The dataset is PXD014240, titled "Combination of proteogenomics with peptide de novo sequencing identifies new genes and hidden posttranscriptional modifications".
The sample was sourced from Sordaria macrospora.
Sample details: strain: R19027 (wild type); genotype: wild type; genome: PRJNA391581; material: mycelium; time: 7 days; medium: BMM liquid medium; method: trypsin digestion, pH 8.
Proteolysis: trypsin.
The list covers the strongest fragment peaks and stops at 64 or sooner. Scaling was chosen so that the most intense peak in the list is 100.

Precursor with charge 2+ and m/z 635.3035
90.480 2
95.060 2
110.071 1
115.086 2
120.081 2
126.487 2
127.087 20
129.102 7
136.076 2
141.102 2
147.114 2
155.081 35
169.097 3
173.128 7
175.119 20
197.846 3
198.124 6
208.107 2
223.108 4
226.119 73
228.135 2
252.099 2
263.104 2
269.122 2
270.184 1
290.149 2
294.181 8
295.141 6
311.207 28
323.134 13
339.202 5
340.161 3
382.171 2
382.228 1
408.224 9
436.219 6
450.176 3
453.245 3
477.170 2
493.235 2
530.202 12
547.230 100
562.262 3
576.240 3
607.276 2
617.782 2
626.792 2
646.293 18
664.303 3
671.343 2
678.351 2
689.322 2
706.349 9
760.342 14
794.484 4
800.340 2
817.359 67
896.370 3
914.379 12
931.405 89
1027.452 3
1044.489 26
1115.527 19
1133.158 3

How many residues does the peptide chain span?
It has 12 residues.

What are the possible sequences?
* GPALNGNVPC(cam)DR (confident)

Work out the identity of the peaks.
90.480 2 ?
95.060 2 ?
110.071 1 ?
115.086 2 ?
120.081 2 ?
126.487 2 ?
127.087 20 a2
129.102 7 ?
136.076 2 ?
141.102 2 int(PA-28)
147.114 2 ?
155.081 35 b2
169.097 3 int(PA)
173.128 7 ?
175.119 20 y1
197.846 3 ?
198.124 6 a3
208.107 2 b3-18
223.108 4 ?
226.119 73 b3
228.135 2 int(LN)
252.099 2 ?
263.104 2 ?
269.122 2 ?
270.184 1 ?
290.149 2 y2
294.181 8 ?
295.141 6 ?
311.207 28 a4
323.134 13 ?
339.202 5 b4
340.161 3 ?
382.171 2 ?
382.228 1 ?
408.224 9 ?
436.219 6 b5-17
450.176 3 y3
453.245 3 b5
477.170 2 ?
493.235 2 b6-17
530.202 12 y4-17
547.230 100 y4
562.262 3 ?
576.240 3 ?
607.276 2 ?
617.782 2 ?
626.792 2 precursor-17^2
646.293 18 y5
664.303 3 ?
671.343 2 ?
678.351 2 ?
689.322 2 ?
706.349 9 b8-17
760.342 14 y6
794.484 4 ?
800.340 2 y7-17
817.359 67 y7
896.370 3 ?
914.379 12 y8-17
931.405 89 y8
1027.452 3 ?
1044.489 26 y9
1115.527 19 y10
1133.158 3 ?

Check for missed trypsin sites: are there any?
None were missed.